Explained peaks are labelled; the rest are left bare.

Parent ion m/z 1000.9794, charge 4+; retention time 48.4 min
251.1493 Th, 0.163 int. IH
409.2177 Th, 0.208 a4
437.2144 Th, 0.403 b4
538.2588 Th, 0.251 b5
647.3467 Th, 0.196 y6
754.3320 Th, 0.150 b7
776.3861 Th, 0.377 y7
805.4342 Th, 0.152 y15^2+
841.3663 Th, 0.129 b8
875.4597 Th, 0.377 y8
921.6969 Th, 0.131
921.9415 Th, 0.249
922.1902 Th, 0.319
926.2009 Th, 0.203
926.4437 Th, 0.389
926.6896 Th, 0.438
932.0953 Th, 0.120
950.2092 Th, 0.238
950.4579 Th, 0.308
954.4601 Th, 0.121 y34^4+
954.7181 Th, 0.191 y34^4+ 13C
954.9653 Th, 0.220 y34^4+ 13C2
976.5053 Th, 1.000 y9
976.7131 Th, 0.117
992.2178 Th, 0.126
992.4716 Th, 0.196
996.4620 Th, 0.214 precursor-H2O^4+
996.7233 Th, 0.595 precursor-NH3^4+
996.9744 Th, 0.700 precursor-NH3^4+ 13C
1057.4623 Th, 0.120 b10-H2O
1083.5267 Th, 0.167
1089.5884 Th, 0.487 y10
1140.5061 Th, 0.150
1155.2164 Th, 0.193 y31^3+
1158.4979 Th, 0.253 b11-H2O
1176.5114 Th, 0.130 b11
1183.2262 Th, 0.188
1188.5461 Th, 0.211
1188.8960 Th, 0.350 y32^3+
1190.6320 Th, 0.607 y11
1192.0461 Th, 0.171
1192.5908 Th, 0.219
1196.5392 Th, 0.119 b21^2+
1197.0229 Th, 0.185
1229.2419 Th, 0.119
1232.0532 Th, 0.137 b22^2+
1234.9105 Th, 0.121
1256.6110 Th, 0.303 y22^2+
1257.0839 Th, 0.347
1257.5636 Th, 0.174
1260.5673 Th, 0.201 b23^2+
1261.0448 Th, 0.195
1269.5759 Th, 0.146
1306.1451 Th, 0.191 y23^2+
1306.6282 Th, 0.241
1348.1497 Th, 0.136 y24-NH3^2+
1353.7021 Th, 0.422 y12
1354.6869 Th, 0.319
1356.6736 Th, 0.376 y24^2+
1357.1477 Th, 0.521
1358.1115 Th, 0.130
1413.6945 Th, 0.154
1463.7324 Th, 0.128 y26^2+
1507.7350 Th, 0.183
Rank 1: ADIHTTDSFSTLTVENC[+57.0215]NRNDAGKYTLTVENNSGKK, 0.99
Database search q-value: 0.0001
Taxon: Mus musculus
Observed mass: 3999.888 Da
Order taken from the database: A1-D2, I3-H4, T6-D7, F9-S10, E15-D21, N31-K36

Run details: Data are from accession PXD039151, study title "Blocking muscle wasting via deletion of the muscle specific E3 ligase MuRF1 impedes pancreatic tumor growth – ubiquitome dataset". The sample was prepared from Mus musculus. The study asks whether the muscle-specific E3 ubiquitin ligase MuRF1 is required for muscle wasting caused by pancreatic cancer. Wild-type and MuRF1 knockout mice received orthotopic KPC pancreatic tumor cells or saline (sham), and tibialis anterior muscles were collected over tumor progression. This dataset covers the ubiquitinome, measured on pooled muscle samples per group. Tibialis anterior muscles pooled per group (3-6 mice), proteins extracted and trypsin digested, diGly (K-ε-GG) peptides enriched with the PTMScan Ubiquitin Remnant Motif kit, LC-MS/MS on Orbitrap Fusion Lumos. Sample details: material: tibialis anterior muscle (pooled); extract: diGly (K-ε-GG) ubiquitin remnant peptide enrichment. enzyme=trypsin. Fragmentation was carried out by HCD, with Orbitrap Fusion Lumos as the instrument.